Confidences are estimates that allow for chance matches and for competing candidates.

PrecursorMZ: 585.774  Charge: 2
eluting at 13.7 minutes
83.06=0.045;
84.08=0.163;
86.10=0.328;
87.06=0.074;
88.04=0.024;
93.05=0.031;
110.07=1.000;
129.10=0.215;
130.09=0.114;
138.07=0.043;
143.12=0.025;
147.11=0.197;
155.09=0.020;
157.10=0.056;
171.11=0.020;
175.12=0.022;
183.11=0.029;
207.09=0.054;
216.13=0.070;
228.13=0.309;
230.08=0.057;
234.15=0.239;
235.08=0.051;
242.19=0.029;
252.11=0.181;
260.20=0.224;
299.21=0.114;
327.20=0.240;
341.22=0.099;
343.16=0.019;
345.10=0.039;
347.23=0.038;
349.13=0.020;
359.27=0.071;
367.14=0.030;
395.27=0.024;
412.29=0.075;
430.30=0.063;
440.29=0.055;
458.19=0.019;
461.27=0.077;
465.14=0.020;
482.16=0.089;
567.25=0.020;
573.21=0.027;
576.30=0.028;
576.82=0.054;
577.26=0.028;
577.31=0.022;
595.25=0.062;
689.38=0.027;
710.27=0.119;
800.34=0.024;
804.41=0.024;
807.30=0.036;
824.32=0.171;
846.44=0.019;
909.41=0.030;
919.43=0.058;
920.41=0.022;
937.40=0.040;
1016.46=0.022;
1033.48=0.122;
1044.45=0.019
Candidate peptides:
* HNDDIDNLSK	99%
Mods: none
Calculated mass: 1169.5313 Da
Intensity explained: 73%
Bonds covered: 9 of 9
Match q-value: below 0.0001
Neutral mass: 1169.533 Da
Order not shown by the fragments: none
Explained peaks:
147.11  y1
234.15  y2
347.23  y3
461.27  y4
576.30  y5
689.38  y6
804.41  y7
919.43  y8
1033.48  y9
252.11  b2
367.14  b3
482.16  b4
595.25  b5
710.27  b6
824.32  b7
937.40  b8
129.10  y1-H2O
130.09  y1-NH3
216.13  y2-H2O
1016.46  y9-NH3
235.08  b2-NH3
349.13  b3-H2O
465.14  b4-NH3
807.30  b7-NH3
567.25  a5
909.41  a8
577.26  precursor-NH3²⁺
228.13  internal NL
230.08  internal ND
343.16  internal IDN
345.10  internal NDD
458.19  internal NDDI
84.08  immonium K-NH3
86.10  immonium L/I
87.06  immonium N
88.04  immonium D
110.07  immonium H

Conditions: Digestion: trypsin. Fragmentation used: HCD.